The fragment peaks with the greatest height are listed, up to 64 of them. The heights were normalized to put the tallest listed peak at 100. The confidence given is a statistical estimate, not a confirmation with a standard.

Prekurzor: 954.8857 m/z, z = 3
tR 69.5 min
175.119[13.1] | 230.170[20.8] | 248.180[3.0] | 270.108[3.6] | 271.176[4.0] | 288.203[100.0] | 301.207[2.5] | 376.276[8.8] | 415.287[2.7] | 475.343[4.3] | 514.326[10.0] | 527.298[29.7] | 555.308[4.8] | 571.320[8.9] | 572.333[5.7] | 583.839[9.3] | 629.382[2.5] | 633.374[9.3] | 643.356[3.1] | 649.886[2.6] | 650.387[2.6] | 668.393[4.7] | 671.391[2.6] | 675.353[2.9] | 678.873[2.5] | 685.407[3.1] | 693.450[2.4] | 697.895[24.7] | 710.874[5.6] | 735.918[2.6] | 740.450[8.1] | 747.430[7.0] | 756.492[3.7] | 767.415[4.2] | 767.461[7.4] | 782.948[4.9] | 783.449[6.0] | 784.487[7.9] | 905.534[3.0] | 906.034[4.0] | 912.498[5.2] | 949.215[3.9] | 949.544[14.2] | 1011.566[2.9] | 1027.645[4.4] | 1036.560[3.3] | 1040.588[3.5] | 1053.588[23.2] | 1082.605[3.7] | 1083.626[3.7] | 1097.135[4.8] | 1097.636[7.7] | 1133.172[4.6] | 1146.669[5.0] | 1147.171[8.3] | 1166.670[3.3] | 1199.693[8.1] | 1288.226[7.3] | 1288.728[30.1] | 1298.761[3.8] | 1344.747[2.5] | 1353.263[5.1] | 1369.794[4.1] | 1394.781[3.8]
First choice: [TMT6plex]-ARDIVPGDIVEVAVGDK[TMT6plex]VPADIR
Posterior probability: 0.50
Next best: [TMT6plex]-ARDIVPGDIVEVAVGDK[TMT6plex]VPADLR - 0.50
These differ only by I and L, which have the same mass.
Measured neutral mass: 2861.635 Da
Matched peaks under the best match: 175.119 y1 | 230.170 whole tag | 270.108 internal PGD | 271.176 y2-NH3 | 288.203 y2 | 301.207 b1 | 514.326 y7²⁺ | 527.298 b8²⁺ | 555.308 b3-NH3 | 571.320 y5 | 572.333 b3 | 583.839 b9²⁺ | 629.382 internal VGDK[TMT6plex] | 633.374 b10²⁺ | 649.886 y10²⁺ | 650.387 y10²⁺+i | 668.393 b4-NH3 | 697.895 b11²⁺ | 747.430 b12²⁺ | 756.492 a5 | 767.461 b5-NH3 | 782.948 b13²⁺ | 783.449 b13²⁺+i | 784.487 b5 | 905.534 y15²⁺ | 906.034 y15²⁺+i | 949.215 precursor-NH3³⁺ | 1027.645 y7 | 1036.560 b8-NH3 | 1053.588 b8 | 1097.135 b17²⁺ | 1097.636 b17²⁺+i | 1146.669 b18²⁺ | 1147.171 b18²⁺+i | 1166.670 b9 | 1199.693 y9 | 1288.226 b21²⁺ | 1298.761 y10 | 1369.794 y11 | 1394.781 b11

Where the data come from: Organism(s): Mus musculus. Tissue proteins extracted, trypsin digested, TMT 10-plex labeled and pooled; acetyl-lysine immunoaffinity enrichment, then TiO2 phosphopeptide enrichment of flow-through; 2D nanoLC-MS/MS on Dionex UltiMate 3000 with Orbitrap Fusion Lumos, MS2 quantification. Conditions of this sample: strain: C57BL/6J; material: quadriceps muscle; extract: TiO2 phosphopeptide enrichment (acetyl-lysine flow-through); sex: male; mixed groups: young, aged, aged + Corylin, pooled reference. The protease used was trypsin. Measurements were performed with Orbitrap Fusion Lumos as the instrument.